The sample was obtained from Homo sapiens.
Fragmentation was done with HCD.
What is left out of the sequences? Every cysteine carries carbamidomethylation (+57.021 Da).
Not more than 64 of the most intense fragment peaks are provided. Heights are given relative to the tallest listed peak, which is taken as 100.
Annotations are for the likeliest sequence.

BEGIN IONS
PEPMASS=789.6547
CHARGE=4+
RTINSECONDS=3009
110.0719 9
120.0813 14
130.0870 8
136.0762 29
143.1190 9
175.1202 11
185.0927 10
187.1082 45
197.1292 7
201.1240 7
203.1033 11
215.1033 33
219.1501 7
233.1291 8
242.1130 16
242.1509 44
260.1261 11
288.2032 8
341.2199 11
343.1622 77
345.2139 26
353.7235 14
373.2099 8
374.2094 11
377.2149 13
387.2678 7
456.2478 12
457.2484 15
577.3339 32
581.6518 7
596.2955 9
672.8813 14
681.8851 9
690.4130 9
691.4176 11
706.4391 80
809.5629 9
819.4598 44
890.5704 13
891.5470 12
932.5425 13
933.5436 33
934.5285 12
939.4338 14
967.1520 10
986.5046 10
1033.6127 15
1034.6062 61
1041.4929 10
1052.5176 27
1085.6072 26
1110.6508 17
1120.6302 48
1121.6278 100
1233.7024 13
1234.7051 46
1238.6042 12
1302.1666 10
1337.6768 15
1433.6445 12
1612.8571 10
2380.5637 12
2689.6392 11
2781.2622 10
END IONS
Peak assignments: y1 (175.1202), y3 (377.2149), y5 (577.3339), y6 (690.4130), y7 (819.4598), y8 (932.5425), y10 (1120.6302), y11 (1233.7024), y12-NH3++ (672.8813)
Assignment: (pyro)-QDALSQEVSPEVWKDVQLSTIELSITTR [0.90]
Matched intensity: 15%; Backbone bonds with an ion: 8 of 27; Protein's organism: Homo sapiens; Order taken from the database: Q1-Q17, S19-T20, S24-I25